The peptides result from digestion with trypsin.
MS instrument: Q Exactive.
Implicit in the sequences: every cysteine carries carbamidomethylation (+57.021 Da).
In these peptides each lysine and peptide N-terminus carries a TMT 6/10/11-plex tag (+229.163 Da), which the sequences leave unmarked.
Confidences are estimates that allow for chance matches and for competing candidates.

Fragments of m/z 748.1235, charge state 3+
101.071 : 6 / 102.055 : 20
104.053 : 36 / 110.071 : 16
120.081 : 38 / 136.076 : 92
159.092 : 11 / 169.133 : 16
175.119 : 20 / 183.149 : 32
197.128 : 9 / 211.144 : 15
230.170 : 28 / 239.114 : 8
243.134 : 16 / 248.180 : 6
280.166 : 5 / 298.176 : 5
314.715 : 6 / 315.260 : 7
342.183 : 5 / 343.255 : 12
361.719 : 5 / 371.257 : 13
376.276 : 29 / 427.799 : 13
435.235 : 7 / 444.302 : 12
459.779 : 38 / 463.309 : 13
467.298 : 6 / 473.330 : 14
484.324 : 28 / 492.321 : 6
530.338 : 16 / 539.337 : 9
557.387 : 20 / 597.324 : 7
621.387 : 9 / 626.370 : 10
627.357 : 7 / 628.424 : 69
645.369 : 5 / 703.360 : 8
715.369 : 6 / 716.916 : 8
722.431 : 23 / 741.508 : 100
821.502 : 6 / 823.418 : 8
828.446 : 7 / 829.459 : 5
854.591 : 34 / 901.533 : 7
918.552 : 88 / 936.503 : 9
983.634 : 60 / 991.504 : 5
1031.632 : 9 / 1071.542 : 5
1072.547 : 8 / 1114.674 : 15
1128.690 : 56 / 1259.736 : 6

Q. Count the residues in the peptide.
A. 18 residues long.

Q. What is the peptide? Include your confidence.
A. ITIALLEMPLPVTHPLVR [99%]

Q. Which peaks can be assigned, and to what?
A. [(175.119, "y1"), (484.324, "y4"), (621.387, "y5"), (722.431, "y6"), (361.719, "y6^2"), (821.502, "y7"), (918.552, "y8"), (459.779, "y8^2"), (1031.632, "y9"), (1128.690, "y10"), (1259.736, "y11"), (343.255, "b1"), (444.302, "b2"), (557.387, "b3"), (628.424, "b4"), (741.508, "b5"), (854.591, "b6"), (983.634, "b7"), (1114.674, "b8"), (467.298, "y4-NH3"), (901.533, "y8-NH3"), (315.260, "a1"), (169.133, "PV-CO internal"), (183.149, "PL-CO internal"), (197.128, "PV internal"), (211.144, "PL internal"), (239.114, "TH internal"), (243.134, "LE internal"), (280.166, "PVT-H2O internal"), (298.176, "PVT internal"), (342.183, "MPL internal"), (435.235, "PVTH internal"), (645.369, "PLPVTH internal"), (102.055, "immonium E"), (104.053, "immonium M"), (110.071, "immonium H"), (230.170, "whole tag")]